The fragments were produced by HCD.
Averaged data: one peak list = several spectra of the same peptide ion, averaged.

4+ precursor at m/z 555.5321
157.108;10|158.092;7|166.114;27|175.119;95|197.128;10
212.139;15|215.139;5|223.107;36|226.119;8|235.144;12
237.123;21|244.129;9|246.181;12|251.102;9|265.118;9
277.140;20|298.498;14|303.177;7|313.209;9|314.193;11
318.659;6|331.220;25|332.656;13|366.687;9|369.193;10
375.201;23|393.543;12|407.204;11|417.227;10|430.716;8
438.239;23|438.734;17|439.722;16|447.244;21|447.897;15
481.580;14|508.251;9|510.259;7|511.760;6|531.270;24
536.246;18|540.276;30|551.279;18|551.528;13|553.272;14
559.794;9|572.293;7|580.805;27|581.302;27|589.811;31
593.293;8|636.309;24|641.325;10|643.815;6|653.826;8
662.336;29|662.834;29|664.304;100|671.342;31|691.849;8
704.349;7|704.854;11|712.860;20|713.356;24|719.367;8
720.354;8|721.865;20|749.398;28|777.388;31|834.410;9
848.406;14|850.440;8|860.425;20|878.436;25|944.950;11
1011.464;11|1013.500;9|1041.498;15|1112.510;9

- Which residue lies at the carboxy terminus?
  It is arginine (R).

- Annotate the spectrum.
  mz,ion
157.108,y1-18
158.092,y1-17
166.114,y2^2
175.119,y1
197.128,internal-IT-18
215.139,internal-IT
223.107,a2
237.123,internal-TY-28
251.102,b2
265.118,internal-TY
298.498,y7^3
313.209,y2-18
314.193,y2-17
331.220,y2
332.656,b5^2
369.193,y6^2
393.543,y10^3
407.204,b3
430.716,b7-18^2
438.239,y7-18^2
438.734,y7-17^2
439.722,b7^2
447.244,y7^2
447.897,y11^3
481.580,y12^3
508.251,a4
531.270,y9-18^2
536.246,b4
540.276,y9^2
551.279,p-17^4
551.528,p-17^4 13C
580.805,y10-18^2
581.302,y10-17^2
589.811,y10^2
636.309,a5
662.336,y11-18^2
662.834,y11-17^2
664.304,b5
671.342,y11^2
712.860,y12-18^2
713.356,y12-17^2
719.367,y6-18
720.354,y6-17
721.865,y12^2
749.398,a6
777.388,b6
850.440,a7
860.425,b7-18
878.436,b7
944.950,b16^2
1013.500,a8
1041.498,b8

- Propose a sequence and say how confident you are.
  SYREQITYVADRPGHDRR
Conf.: high, 99%

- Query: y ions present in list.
  y1, y2, y6, y7, y9, y10, y11 and y12.

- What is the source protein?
  dTDP-glucose 4,6-dehydratase 1 (rfbB, P37759), residues 286 to 303.

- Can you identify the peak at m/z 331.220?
  The ion y2 accounts for m/z 331.220: the last 2 residues (RR), charge 1+.